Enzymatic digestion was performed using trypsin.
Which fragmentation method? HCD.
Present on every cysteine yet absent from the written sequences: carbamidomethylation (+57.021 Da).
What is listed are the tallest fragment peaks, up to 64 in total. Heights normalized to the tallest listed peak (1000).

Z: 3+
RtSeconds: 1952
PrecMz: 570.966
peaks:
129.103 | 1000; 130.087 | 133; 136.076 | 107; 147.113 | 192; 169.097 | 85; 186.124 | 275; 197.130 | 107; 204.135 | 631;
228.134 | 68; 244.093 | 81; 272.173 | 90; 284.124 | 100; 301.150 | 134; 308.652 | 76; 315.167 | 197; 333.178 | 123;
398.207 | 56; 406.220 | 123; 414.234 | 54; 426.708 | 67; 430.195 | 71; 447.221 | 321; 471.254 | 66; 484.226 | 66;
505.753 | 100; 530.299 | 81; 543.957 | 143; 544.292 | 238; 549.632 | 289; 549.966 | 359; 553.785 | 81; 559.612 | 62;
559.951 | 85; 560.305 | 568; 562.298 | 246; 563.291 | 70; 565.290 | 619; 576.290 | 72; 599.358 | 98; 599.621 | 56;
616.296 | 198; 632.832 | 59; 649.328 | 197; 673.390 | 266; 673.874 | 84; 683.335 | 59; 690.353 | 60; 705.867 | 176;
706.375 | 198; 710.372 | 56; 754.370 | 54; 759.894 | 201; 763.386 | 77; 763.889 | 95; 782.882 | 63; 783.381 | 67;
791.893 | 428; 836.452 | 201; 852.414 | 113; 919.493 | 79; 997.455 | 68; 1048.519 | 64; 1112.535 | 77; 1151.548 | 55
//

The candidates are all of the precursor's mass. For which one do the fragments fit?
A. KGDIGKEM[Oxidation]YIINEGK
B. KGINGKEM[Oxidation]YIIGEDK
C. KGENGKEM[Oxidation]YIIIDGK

Answer: A
Matched b and y ions per candidate: 21 for A, 5 for B and 8 for C.

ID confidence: 0.99
Identified fragments:
129.103 → y1-H2O
130.087 → y1-NH3
136.076 → immonium Y
147.113 → y1
169.097 → b2-NH3
186.124 → b2
204.135 → y2
228.134 → IN internal
244.093 → NE internal
284.124 → b3-NH3
301.150 → b3
315.167 → y3-H2O
333.178 → y3
414.234 → b4
430.195 → y4-NH3
447.221 → y4
471.254 → b5
549.632 → prec-CH4SO^3
549.966 → prec-CH4SO^3 isotope
560.305 → y5
565.290 → prec-NH3^3
576.290 → b10^2
599.358 → b6
632.832 → b11^2
649.328 → y11^2
673.390 → y6
673.874 → y12-CH4SO^2
705.867 → y12^2
706.375 → y12^2 isotope
710.372 → b7-H2O
754.370 → b13^2
759.894 → y14-CH4SO^2
763.386 → y13^2
763.889 → y13^2 isotope
782.882 → b14^2
783.381 → y14-NH3^2
791.893 → y14^2
836.452 → y7
919.493 → y8-CH4SO
1112.535 → y9